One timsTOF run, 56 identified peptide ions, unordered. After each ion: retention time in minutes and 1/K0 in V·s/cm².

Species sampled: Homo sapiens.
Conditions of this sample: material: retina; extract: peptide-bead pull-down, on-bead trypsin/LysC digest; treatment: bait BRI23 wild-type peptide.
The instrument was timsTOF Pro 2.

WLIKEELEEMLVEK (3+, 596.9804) RT 41.5 min; 1/K0 = 0.861
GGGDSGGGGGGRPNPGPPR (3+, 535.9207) RT 6.7 min; 1/K0 = 0.808
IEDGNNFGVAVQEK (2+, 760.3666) RT 19.5 min; 1/K0 = 1.016
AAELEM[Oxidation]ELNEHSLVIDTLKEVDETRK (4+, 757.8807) RT 39.0 min; 1/K0 = 0.961
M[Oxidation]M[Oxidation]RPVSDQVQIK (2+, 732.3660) RT 11.6 min; 1/K0 = 1.005
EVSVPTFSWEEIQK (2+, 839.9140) RT 37.0 min; 1/K0 = 1.079
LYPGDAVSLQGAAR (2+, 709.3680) RT 23.9 min; 1/K0 = 1.003
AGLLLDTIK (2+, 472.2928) RT 29.7 min; 1/K0 = 0.841
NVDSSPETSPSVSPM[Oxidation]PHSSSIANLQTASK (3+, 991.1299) RT 23.7 min; 1/K0 = 1.052
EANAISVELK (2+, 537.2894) RT 20.7 min; 1/K0 = 0.875
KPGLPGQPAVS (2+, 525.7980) RT 14.2 min; 1/K0 = 0.861
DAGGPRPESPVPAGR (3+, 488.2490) RT 11.3 min; 1/K0 = 0.818
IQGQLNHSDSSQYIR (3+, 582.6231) RT 13.1 min; 1/K0 = 0.825
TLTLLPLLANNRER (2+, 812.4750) RT 37.8 min; 1/K0 = 1.167
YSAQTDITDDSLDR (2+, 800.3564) RT 18.0 min; 1/K0 = 1.041
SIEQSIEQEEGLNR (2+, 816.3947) RT 25.7 min; 1/K0 = 1.047
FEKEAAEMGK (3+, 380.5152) RT 7.8 min; 1/K0 = 0.756
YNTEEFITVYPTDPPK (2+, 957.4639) RT 32.6 min; 1/K0 = 1.165
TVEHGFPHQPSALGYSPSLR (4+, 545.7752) RT 23.1 min; 1/K0 = 0.890
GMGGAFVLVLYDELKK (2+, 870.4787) RT 43.3 min; 1/K0 = 1.205
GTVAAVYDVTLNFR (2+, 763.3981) RT 37.2 min; 1/K0 = 1.096
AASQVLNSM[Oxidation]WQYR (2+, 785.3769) RT 24.6 min; 1/K0 = 1.046
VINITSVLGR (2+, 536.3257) RT 34.8 min; 1/K0 = 0.874
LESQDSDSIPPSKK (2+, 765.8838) RT 7.3 min; 1/K0 = 1.020
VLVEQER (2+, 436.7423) RT 8.9 min; 1/K0 = 0.790
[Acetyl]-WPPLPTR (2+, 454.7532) RT 17.7 min; 1/K0 = 0.811
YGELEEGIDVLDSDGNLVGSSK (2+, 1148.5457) RT 37.0 min; 1/K0 = 1.235
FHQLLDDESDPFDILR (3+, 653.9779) RT 39.1 min; 1/K0 = 0.868
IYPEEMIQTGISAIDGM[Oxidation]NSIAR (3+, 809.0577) RT 42.2 min; 1/K0 = 1.051
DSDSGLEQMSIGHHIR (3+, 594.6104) RT 19.5 min; 1/K0 = 0.854
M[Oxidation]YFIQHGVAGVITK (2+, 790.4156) RT 29.4 min; 1/K0 = 1.068
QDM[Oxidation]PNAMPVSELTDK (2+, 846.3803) RT 28.4 min; 1/K0 = 1.071
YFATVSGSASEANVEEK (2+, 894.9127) RT 18.0 min; 1/K0 = 1.091
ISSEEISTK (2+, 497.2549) RT 9.4 min; 1/K0 = 0.803
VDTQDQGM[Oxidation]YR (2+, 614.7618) RT 9.9 min; 1/K0 = 0.910
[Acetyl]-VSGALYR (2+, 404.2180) RT 13.4 min; 1/K0 = 0.786
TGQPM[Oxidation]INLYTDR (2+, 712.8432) RT 22.4 min; 1/K0 = 0.997
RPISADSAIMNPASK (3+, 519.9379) RT 16.3 min; 1/K0 = 0.845
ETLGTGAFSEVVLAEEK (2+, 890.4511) RT 35.9 min; 1/K0 = 1.120
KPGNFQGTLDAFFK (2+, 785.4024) RT 36.0 min; 1/K0 = 1.050
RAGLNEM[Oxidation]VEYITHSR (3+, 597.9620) RT 33.8 min; 1/K0 = 0.858
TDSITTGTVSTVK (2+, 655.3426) RT 14.0 min; 1/K0 = 0.956
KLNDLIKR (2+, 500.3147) RT 11.5 min; 1/K0 = 0.851
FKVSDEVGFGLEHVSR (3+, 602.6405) RT 29.7 min; 1/K0 = 0.905
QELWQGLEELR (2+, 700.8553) RT 37.5 min; 1/K0 = 0.992
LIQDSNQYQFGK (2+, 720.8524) RT 18.4 min; 1/K0 = 1.023
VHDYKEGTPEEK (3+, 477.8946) RT 5.6 min; 1/K0 = 0.779
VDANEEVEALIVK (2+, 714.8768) RT 34.2 min; 1/K0 = 1.017
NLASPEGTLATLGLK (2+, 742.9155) RT 36.1 min; 1/K0 = 1.026
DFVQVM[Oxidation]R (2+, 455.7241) RT 22.5 min; 1/K0 = 0.792
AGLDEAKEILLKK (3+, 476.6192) RT 26.6 min; 1/K0 = 0.758
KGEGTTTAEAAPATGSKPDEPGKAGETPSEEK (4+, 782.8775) RT 7.9 min; 1/K0 = 1.048
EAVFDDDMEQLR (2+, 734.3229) RT 27.9 min; 1/K0 = 1.012
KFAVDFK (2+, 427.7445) RT 14.9 min; 1/K0 = 0.798
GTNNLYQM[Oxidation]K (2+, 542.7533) RT 14.1 min; 1/K0 = 0.862
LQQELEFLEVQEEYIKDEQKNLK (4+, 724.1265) RT 38.5 min; 1/K0 = 0.950